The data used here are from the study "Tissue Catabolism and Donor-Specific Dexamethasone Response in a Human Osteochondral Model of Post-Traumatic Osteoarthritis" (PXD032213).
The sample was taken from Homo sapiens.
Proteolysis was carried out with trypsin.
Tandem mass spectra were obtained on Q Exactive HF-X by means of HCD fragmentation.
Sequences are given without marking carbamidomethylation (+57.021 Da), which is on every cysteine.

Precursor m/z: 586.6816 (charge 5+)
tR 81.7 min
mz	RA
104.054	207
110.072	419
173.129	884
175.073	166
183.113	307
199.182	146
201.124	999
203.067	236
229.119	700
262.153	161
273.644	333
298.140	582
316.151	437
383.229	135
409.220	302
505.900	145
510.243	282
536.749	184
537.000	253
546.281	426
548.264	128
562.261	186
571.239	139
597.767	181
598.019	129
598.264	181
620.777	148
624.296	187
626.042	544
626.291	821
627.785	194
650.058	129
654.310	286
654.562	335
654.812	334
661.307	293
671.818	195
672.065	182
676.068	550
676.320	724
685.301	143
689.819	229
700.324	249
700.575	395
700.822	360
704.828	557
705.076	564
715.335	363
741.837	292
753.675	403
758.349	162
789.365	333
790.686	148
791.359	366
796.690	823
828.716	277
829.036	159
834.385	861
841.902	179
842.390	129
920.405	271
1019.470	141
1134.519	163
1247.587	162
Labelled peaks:
y2: 262.153
y3: 409.220
y4: 546.281
y4^2: 273.644
y5: 661.307
y6: 789.365
y7: 920.405
y8: 1019.470
y8^2: 510.243
y10: 1247.587
y10^2: 624.296
y11^2: 689.819
y12^2: 758.349
y12^3: 505.900
y17^3: 715.335
y18^3: 753.675
y19^3: 796.690
y20^3: 834.385
b2: 229.119
b3: 316.151
b14^2: 841.902
b3-H2O: 298.140
a2: 201.124
int DS-CO: 175.073
int DS: 203.067
M immonium: 104.054
H immonium: 110.072
Interpretation: IDSLLEN(deam)DRQQTHMLDVMQDHFSR [0.55]; else IDSLLENDRQ(deam)QTHMLDVMQDHFSR [0.15]; else IDSLLENDRQQ(deam)THMLDVMQDHFSR [0.15]; else IDSLLENDRQQTHMLDVMQDHFSR picked at isotope +1 [0.05]
Taxon: Homo sapiens